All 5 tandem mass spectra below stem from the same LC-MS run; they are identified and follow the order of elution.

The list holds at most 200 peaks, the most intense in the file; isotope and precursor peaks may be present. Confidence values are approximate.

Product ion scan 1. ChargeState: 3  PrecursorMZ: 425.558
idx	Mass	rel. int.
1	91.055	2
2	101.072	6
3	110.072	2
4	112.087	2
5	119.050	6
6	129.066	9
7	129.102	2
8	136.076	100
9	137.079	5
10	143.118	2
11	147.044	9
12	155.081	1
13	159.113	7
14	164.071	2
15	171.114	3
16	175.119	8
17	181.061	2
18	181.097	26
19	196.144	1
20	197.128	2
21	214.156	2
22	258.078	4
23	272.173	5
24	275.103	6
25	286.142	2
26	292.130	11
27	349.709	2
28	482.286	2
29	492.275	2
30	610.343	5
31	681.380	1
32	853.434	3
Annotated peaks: imm. Q at 101.072; imm. R-NH3 at 112.087; internal-AG at 129.066; imm. Y at 136.076; imm. Y iso1 at 137.079; internal-LG-CO at 143.118; internal-LG at 171.114; y1 at 175.119; y2 at 272.173; b2-NH3 at 275.103; internal-LGD at 286.142; b2 at 292.130; y7^2 at 349.709; y4-NH3 at 482.286; y10^2 at 492.275; y6-NH3 at 610.343; y7-NH3 at 681.380; y9-NH3 at 853.434
Best match: YQLGDAGAARPR 0.90
Order not shown by the fragments: Y1-Q2, L3-D5, A6-R10

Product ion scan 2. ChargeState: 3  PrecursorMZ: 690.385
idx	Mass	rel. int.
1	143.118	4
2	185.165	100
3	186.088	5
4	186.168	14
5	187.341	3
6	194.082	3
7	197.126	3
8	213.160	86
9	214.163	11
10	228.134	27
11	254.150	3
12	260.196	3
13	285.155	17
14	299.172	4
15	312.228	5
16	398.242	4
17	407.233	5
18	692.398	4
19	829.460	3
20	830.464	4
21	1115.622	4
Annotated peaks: a2 at 185.165; internal-QG at 186.088; a2 iso1 at 186.168; b2 at 213.160; b2 iso1 at 214.163; internal-VQ at 228.134; y2 at 260.196; internal-VQG at 285.155; internal-QGI at 299.172; b3 at 312.228; internal-IVQG at 398.242; y3 at 407.233; y6 at 692.398; y7 at 829.460; y10 at 1115.622
Best match: VIVQGITGGEGTKHTALM[Oxidation]LK 0.90
Order not shown by the fragments: V1-I2, Q4-E10, G11-K13, T15-L17, L19-K20

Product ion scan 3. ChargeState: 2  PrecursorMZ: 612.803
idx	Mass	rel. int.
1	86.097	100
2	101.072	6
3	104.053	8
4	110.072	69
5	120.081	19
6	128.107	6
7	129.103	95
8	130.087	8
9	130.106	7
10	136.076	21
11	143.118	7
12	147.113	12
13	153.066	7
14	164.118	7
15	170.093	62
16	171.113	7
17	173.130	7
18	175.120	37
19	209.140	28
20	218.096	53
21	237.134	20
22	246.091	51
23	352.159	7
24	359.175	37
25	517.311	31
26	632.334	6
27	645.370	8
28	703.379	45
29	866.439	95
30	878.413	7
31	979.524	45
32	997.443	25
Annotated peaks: imm. L/I at 86.097; imm. M at 104.053; imm. Y at 136.076; y1 at 175.120; a2 at 218.096; b2 at 246.091; b3 at 359.175; y5 at 517.311; y6 at 632.334; y7 at 703.379; y8 at 866.439; y9 at 979.524
Best match: NMIYADSAALR 0.99
Order not shown by the fragments: N1-M2, S7-L10

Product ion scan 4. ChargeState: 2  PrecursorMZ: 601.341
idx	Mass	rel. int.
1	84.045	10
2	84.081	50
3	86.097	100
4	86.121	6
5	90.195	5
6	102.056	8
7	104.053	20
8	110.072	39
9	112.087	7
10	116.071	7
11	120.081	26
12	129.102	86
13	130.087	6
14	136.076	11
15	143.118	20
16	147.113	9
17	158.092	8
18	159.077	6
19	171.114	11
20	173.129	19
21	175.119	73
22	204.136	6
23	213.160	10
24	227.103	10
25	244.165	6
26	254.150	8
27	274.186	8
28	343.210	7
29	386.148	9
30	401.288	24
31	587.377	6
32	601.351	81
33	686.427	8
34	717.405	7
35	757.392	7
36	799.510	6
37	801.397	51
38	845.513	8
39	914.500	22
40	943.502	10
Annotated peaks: imm. L/I at 86.097; imm. M at 104.053; imm. R-NH3 at 112.087; internal-IG-CO at 143.118; y1-NH3 at 158.092; internal-IG at 171.114; y1 at 175.119; b3-NH3 at 386.148; y3 at 401.288; y6 at 686.427; y7 at 799.510; b7 at 801.397
Best match: MRDIGIDIIR 0.90
Order not shown by the fragments: M1-D3, G5-D7

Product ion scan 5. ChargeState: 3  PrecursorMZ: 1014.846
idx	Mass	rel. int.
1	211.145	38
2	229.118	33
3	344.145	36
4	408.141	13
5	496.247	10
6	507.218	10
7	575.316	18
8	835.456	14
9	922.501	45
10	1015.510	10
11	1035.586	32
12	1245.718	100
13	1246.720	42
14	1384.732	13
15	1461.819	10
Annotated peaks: internal-PL at 211.145; b2 at 229.118; b3 at 344.145; internal-EDY at 408.141; y5 at 575.316; y8 at 922.501; y9 at 1035.586; y11 at 1245.718; y11 iso1 at 1246.720
Best match: VEDYLGIDNLYESANTPLISFLNNSIK 0.90
Order not shown by the fragments: V1-E2, Y4-T16, P17-L18, S20-L22, N23-K27

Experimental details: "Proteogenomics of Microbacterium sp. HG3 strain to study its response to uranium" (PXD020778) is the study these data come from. The sample derives from Microbacterium sp. Sample conditions: strain: HG3. Digested with trypsin. The instrument used was Q Exactive HF.